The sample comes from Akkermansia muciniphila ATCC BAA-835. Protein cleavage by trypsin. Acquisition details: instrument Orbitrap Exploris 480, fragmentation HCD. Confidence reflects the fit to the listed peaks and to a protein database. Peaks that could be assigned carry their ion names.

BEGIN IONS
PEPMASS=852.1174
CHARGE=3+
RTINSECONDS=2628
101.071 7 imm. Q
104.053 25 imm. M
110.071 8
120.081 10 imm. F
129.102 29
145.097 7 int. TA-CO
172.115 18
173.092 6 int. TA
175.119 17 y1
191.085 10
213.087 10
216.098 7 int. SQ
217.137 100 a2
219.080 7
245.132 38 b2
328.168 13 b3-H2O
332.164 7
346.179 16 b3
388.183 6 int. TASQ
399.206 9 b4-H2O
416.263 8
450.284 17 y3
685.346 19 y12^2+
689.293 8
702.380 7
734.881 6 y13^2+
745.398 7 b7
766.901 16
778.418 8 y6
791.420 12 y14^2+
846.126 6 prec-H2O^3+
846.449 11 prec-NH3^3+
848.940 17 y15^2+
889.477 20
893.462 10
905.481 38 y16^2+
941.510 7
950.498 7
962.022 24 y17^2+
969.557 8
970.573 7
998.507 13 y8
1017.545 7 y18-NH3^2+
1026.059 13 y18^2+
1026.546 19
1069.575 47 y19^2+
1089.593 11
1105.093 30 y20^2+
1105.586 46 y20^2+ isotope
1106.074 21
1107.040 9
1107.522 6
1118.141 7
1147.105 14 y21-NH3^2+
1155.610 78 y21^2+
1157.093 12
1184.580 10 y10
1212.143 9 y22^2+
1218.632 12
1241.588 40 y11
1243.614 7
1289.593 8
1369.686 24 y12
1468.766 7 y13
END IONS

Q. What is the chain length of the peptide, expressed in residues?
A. 23 residues.

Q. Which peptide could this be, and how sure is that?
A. MLTASQILDLVKGGEGYNVDFKR (confidence 99%)

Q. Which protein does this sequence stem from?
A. Putative transcriptional regulator (Amuc_0329, B2UMW3), residues 1 to 23.

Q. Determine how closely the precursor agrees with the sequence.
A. The calculated m/z equals 852.1160; accordingly, the error equals +1.7 ppm.